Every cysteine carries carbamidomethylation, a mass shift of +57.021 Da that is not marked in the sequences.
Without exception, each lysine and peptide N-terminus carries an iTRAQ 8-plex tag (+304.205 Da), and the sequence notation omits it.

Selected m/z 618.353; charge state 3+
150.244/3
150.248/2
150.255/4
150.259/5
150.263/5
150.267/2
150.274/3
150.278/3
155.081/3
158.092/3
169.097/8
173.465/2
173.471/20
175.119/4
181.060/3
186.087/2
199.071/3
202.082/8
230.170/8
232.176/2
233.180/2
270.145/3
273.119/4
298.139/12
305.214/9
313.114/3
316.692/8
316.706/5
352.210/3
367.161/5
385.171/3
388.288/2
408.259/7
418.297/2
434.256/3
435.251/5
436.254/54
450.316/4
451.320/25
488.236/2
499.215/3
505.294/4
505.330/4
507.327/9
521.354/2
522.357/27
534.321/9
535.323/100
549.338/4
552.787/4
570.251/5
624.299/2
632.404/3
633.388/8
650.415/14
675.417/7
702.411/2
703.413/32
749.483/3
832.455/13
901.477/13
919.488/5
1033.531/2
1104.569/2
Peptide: MVPAESNAVQAK (99%)
Elemental formula: C66[13C]14H137N21[15N]2O24S | Calculated mass: 1852.0338 Da | Share of listed intensity explained: 72% | Bond coverage: 10 of 11 | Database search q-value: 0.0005 | Protein: Golgi to ER traffic protein 4 (GET4, Q12125) | Position in protein: 1-12 | Protein's organism: Saccharomyces cerevisiae | Neutral mass: 1852.037 Da
Assignments: {"158.09": "internal NA-CO", "169.10": "internal PA", "186.09": "internal NA", "202.08": "internal SN", "273.12": "internal SNA", "298.14": "internal PAE", "305.21": "intact tag", "385.17": "internal PAES", "408.26": "a1", "436.25": "b1", "451.32": "y1", "499.22": "internal PAESN", "505.33": "y2-NH3", "507.33": "a2", "522.36": "y2", "535.32": "b2", "570.25": "internal PAESNA", "632.40": "y3-H2O", "633.39": "y3-NH3", "650.42": "y3", "675.42": "a4", "703.41": "b4", "749.48": "y4", "832.46": "b5", "901.48": "b6-H2O", "919.49": "b6", "1033.53": "b7", "1104.57": "b8"}

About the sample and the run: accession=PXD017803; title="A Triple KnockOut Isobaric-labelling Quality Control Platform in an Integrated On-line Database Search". organism=Saccharomyces cerevisiae. Enzyme: trypsin. Fragmentation was done with HCD.